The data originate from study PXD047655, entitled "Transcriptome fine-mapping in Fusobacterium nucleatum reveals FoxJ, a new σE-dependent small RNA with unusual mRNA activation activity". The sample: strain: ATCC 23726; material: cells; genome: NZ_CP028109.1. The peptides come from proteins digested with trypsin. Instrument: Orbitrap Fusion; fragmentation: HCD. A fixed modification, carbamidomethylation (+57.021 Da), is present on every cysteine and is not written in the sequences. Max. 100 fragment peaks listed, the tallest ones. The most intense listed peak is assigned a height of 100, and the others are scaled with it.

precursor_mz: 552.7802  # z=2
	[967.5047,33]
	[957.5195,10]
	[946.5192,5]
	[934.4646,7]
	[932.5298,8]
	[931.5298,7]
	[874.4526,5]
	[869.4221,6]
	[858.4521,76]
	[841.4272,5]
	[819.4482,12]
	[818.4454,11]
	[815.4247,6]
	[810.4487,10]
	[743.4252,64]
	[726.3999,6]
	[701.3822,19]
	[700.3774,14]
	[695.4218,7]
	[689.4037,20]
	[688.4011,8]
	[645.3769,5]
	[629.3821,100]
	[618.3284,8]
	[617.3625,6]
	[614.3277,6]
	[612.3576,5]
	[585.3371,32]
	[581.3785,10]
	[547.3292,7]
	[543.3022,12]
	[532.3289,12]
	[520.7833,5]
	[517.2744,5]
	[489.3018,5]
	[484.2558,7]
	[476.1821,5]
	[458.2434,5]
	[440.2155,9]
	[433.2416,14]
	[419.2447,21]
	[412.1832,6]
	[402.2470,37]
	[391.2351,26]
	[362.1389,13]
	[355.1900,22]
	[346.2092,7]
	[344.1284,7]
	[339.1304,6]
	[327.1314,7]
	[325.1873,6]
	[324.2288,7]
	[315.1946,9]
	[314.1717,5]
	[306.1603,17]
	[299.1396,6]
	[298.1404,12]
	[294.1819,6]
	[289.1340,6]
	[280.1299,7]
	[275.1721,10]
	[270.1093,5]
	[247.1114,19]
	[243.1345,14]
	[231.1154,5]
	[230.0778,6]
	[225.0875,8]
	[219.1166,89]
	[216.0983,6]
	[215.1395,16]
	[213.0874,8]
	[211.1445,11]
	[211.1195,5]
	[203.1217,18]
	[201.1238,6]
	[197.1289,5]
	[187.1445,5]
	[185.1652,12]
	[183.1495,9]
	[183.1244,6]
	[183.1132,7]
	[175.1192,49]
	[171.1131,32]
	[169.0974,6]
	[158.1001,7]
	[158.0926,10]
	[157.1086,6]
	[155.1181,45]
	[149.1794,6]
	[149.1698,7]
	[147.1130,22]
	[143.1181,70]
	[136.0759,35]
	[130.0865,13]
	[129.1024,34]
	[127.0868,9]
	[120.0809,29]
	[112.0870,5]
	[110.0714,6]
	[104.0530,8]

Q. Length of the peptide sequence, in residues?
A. Length: 9 residues.

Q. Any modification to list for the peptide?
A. Yes: oxidation on M1.

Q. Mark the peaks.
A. {"104.0530": "immonium M", "112.0870": "immonium R-NH3", "157.1086": "y1-H2O", "158.0926": "y1-NH3", "175.1192": "y1", "183.1132": "b2-CH4SO", "219.1166": "a2", "247.1114": "b2", "289.1340": "y2-NH3", "298.1404": "b3-CH4SO", "306.1603": "y2", "315.1946": "y5^2+", "324.2288": "int(PII)", "325.1873": "int(NPI)", "327.1314": "int(DNP)", "344.1284": "b3-H2O", "362.1389": "b3", "412.1832": "b4-CH4SO", "419.2447": "y3", "440.2155": "int(DNPI)", "476.1821": "b4", "520.7833": "prec-CH4SO^2+", "532.3289": "y4", "612.3576": "y5-NH3", "629.3821": "y5", "726.3999": "y6-NH3", "743.4252": "y6", "841.4272": "y7-NH3", "858.4521": "y7", "957.5195": "y8"}

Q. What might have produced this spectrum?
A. M(+15.99)VDNPIIMR 99%

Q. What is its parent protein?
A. Citrate lyase subunit beta (citE, D5RB16), residues 271 to 279.

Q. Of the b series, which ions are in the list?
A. b2, b3 and b4.

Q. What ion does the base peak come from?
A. m/z 629.3821 corresponds to y5, i.e. the last 5 residues (PIIMR), charge 1+.

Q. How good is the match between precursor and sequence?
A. The calculated m/z equals 552.7806; accordingly, the error equals -0.8 ppm.